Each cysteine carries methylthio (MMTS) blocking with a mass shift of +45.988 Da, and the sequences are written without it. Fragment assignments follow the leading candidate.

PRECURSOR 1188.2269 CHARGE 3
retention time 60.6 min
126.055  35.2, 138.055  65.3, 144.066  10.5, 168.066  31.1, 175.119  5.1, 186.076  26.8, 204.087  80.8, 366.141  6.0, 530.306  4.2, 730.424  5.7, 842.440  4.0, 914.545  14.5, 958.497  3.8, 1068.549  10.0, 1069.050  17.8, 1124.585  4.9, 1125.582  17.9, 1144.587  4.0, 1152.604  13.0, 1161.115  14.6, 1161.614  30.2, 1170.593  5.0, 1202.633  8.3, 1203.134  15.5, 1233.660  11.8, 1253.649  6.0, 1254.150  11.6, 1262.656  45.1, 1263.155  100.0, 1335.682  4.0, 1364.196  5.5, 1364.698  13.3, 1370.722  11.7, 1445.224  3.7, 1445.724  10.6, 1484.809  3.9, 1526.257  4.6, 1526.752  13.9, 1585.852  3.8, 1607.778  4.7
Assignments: 175.12 (y1) | 530.31 (y4) | 730.42 (y6) | 914.55 (y8) | 1233.66 (y11) | 1370.72 (y12) | 958.50 (y17-NH3^2+) | 138.06 (HexNAc fragment) | 144.07 (HexNAc fragment) | 168.07 (HexNAc-2H2O) | 186.08 (HexNAc-H2O) | 204.09 (HexNAc) | 366.14 (HexHexNAc) | 1161.12 (Y0^2+) | 1262.66 (Y1^2+) | 1335.68 (Y1+Fuc^2+) | 1364.20 (Y2^2+) | 1445.22 (Y3^2+) | 1526.26 (Y4^2+) | 1161.61 (Y0^2+ isotope) | 1263.16 (Y1^2+ isotope) | 1364.70 (Y2^2+ isotope) | 1445.72 (Y3^2+ isotope) | 1526.75 (Y4^2+ isotope)
Candidate peptides:
* LFQPN[Glycan:HexNAc3Hex3Fuc1]HTIHGFDLASINIQR | 90%
Mods: an N-glycan of composition HexNAc3Hex3Fuc1 on N5 | Formula: C153H240N34O63 | Calculated mass: 3561.6621 Da | Precursor mass error: -0.9 ppm | Cleavages seen: 6 of 19

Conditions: The sample was sourced from Mus musculus. Recorded for this sample: material: lacrimal gland; strain: NOR/LtJ (NOD-derived); health: Sjögren's disease model (dry eye); time: 38 weeks of age; extract: urea lysate, S-Trap tryptic digest. Proteolytic enzyme: trypsin. Which instrument and fragmentation? Orbitrap Fusion ETD and HCD.